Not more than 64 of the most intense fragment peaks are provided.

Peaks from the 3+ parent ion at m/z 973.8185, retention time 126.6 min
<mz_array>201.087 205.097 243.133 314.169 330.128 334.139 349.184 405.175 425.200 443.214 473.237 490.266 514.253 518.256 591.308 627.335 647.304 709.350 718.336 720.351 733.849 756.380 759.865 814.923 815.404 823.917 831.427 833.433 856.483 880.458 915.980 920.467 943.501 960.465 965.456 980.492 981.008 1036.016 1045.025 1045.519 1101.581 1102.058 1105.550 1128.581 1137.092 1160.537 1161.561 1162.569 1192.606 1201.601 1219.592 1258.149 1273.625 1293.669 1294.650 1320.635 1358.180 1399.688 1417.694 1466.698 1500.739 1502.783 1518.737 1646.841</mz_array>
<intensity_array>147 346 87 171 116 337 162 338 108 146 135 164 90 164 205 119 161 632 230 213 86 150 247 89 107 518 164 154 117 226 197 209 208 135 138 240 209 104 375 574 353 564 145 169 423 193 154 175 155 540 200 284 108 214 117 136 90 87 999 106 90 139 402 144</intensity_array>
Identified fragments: 349.184 y3, 591.308 y5, 720.351 y6, 833.433 y7, 920.467 y8, 1105.550 y10, 1162.569 y11, 1219.592 y12, 1320.635 y13, 1417.694 y14, 709.350 y14++, 1518.737 y15, 759.865 y15++, 1646.841 y16, 823.917 y16++, 880.458 y17++, 915.980 y18++, 980.492 y19++, 1045.025 y20++, 1101.581 y21++, 1137.092 y22++, 1201.601 y23++, 1258.149 y24++, 1293.669 y25++, 1358.180 y26++, 205.097 b2, 334.139 b3, 405.175 b4, 518.256 b5, 647.304 b6, 718.336 b7, 831.427 b8, 960.465 b9, 1160.537 b11, 1273.625 b12, 1502.783 b14, 1399.688 y14-H2O, 1500.739 y15-H2O, 814.923 y16-H2O++, 815.404 y16-NH3++, 1036.016 y20-H2O++, 1128.581 y22-NH3++, 1192.606 y23-H2O++, 490.266 a5, 201.087 EA internal, 243.133 LE internal, 314.169 EAL internal, 330.128 EEA internal, 443.214 EALE internal, 1045.519 y20++ iso1
Sequence: GFEALEALEEAIKTPTGGGQSLEELSSR
Estimated confidence: confident, 99%
Alternative assignments: -
Modified residues: none; Theoretical neutral mass: 2918.4509 Da; Precursor error: -5.9 ppm; Share of listed intensity explained: 84%; Backbone bonds with an ion: 22 of 27; Neutral mass: 2918.434 Da; Stretches of unproven order: G1-F2, G19-Q20, E24-L25, S26-R28

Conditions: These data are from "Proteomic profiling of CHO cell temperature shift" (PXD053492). Sample: Cricetulus griseus. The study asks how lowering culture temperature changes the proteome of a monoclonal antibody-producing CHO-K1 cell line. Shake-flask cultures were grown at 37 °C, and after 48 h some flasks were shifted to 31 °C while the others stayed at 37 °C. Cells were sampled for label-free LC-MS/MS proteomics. Sample conditions: strain: CHO-K1 (monoclonal antibody producing); material: cells; medium: SFM-II; treatment: 37 °C (no shift). The digest was prepared with trypsin. Instrument used: Orbitrap Eclipse. Fragmentation used: HCD.